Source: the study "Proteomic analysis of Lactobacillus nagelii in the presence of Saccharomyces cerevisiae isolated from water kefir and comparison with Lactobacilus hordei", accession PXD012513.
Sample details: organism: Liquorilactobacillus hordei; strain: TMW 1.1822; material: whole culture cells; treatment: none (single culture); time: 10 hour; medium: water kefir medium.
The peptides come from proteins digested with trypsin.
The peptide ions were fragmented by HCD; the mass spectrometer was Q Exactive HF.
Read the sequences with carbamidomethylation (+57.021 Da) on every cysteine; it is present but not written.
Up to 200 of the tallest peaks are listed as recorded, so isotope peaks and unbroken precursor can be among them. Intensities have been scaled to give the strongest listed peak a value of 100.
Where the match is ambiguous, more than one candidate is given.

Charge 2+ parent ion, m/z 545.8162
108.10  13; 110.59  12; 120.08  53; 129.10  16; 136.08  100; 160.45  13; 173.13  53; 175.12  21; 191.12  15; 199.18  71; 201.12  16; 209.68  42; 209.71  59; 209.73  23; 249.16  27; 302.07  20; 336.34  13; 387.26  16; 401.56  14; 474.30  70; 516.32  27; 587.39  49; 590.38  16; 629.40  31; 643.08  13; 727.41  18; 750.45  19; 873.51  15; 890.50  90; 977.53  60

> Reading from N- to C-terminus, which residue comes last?
R, arginine.

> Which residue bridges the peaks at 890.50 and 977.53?
Difference 87.03, in line with serine (S) (residue mass 87.03).

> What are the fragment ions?
120.08,Imm-F
173.13,a2
175.12,y1
201.12,b2
387.26,y3
516.32,y4
629.40,y5
890.50,y7
977.53,y8

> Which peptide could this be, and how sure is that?
ISNFLEIVR - high

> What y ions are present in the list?
y1, y3, y4, y5, y7 and y8.